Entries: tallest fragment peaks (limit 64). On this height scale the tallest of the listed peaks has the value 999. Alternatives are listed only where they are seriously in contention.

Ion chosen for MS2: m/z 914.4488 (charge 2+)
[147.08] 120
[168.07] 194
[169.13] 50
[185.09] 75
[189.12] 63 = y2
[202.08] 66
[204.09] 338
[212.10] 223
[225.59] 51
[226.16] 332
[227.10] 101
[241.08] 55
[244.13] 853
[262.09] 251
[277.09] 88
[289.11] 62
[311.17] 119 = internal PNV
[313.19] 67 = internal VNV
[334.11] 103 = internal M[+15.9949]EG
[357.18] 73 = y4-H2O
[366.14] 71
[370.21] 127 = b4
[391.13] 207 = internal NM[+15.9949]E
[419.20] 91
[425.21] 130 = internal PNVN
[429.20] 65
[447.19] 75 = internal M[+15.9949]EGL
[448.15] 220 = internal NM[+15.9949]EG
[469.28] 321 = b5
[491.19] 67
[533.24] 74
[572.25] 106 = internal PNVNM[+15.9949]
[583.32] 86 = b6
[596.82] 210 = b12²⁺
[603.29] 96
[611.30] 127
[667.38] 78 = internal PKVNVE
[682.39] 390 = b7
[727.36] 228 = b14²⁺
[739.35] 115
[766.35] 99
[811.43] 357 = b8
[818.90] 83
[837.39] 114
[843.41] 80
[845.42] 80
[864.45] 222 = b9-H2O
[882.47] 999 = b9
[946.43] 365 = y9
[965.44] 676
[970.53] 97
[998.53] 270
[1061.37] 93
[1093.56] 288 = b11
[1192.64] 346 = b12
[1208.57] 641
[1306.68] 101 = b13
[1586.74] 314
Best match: SGPKVNVEAPNVNM[+15.9949]EGLG
Confidence: almost certain, 99%
Modified residues: oxidation on M14
Chemical formula: C76H126N22O28S
Calculated monoisotopic mass: 1826.8833 Da
Explained intensity: 46%
Cleavages seen: 11 of 17
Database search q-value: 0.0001
Protein match: AHNAK nucleoprotein (Ahnak, E9Q616)
Residues: 661-678
Species: Mus musculus
Neutral mass: 1826.883 Da

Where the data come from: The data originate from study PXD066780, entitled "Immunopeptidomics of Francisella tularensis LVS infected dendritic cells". The peptides were measured without protease digestion. Tandem mass spectra were obtained on Q Exactive.